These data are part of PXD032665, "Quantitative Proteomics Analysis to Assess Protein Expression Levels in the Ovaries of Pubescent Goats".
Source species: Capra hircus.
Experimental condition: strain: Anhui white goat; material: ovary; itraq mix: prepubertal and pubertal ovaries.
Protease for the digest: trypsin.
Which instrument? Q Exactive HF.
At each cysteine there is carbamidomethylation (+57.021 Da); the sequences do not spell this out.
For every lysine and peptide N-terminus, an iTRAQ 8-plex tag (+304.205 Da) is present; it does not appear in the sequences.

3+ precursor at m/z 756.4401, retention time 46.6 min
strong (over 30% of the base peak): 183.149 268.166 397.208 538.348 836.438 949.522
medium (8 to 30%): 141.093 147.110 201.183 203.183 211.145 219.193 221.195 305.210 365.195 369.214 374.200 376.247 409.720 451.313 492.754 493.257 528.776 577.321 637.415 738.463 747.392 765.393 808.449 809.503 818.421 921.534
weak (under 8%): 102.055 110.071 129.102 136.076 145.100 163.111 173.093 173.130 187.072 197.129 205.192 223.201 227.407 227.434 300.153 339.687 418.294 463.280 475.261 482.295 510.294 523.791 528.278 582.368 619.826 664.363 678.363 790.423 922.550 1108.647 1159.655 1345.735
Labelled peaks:
451.313 → y1 +K
538.348 → y2 +S
637.415 → y3 +V
738.463 → y4 +T
809.503 → y5 +A
1108.647 → y8 +GEI
376.247 → b1 +A
463.280 → b2 +S
577.321 → b3 +N
678.363 → b4 +T
836.438 → b6 +SA
949.522 → b7 +L
1159.655 → b9 +PI
747.392 → b5-H2O
818.421 → b6-H2O
173.093 → internal AT
183.149 → internal LP-CO
187.072 → internal GE
211.145 → internal LP
268.166 → internal PIG
300.153 → internal IGE
369.214 → internal SALP
397.208 → internal PIGE
102.055 → immonium E
305.210 → whole tag
First choice: ASNTSALPIGEIATVSK [near certain]
PTMs: only the fixed ones | Formula: C85[13C]14H171N25[15N]2O32 | Measured neutral mass: 2266.298 Da | Termini: one end was not made by the enzyme | Residues the ladder does not order: S5-A6, P8-I9, G10-I12